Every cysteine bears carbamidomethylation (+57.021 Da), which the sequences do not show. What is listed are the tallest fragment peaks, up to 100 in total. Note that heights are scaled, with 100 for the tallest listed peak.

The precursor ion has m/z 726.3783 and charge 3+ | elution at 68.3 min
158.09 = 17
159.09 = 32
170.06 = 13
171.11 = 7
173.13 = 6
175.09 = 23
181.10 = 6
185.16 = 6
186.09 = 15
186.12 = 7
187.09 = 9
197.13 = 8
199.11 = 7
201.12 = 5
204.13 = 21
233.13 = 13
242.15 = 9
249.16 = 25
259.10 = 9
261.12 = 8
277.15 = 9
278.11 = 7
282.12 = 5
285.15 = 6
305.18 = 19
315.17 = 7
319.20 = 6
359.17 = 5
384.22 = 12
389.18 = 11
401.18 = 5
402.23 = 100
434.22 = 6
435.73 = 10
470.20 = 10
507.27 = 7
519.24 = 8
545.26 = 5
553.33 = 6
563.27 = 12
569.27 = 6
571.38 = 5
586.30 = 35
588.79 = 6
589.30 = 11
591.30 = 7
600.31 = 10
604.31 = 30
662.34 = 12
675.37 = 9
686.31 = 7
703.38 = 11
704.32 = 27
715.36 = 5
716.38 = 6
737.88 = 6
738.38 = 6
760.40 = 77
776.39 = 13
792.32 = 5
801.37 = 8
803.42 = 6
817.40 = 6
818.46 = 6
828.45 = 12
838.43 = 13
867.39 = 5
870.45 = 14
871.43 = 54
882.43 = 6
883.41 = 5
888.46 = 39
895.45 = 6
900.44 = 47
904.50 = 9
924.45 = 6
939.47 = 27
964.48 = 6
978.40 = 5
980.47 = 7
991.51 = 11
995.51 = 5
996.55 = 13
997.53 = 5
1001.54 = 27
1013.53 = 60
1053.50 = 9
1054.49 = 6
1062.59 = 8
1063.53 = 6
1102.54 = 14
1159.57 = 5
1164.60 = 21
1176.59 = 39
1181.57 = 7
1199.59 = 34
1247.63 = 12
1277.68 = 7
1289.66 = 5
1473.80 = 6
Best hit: NASTSKDPVLYIQGVW[+15.9949]PTGK (confidence 90%)
Modifications: oxidation on W16; Monoisotopic mass: 2176.1164 Da; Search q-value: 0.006
Interpreted peaks: a2 = 158.09; Imm-W = 159.09; int PT-CO = 171.11; int PT-H2O = 181.10; b2 = 186.09; y2-H2O = 186.12; int PV = 197.13; int PT = 199.11; y2 = 204.13; int IQ = 242.15; int LY-CO = 249.16; int LY = 277.15; int QGV = 285.15; y3 = 305.18; int GVW[+15.9949] = 359.17; y4-H2O = 384.22; b8^2 = 401.18; y4 = 402.23; y8-H2O^2 = 435.73; b10^2 = 507.27; y5-H2O = 586.30; b11^2 = 588.79; b6 = 589.30; y5 = 604.31; b7-H2O = 686.31; y6 = 703.38; b7 = 704.32; b14^2 = 737.88; b14^2 M+1 = 738.38; y7 = 760.40; b8 = 801.37; y8-H2O = 870.45; y8-NH3 = 871.43; b9-H2O = 882.43; b9-NH3 = 883.41; y8 = 888.46; b9 = 900.44; b10-H2O = 995.51; y9 = 1001.54; b10 = 1013.53; b11-NH3 = 1159.57; y10 = 1164.60; b11 = 1176.59; y11 = 1277.68; b12 = 1289.66; y13 = 1473.80

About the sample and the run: The analysed material came from Segatella baroniae B14. Conditions of this sample: strain: B14; material: cells; medium: M2-B. The proteins were cleaved with trypsin. Setup: Q Exactive HF, HCD.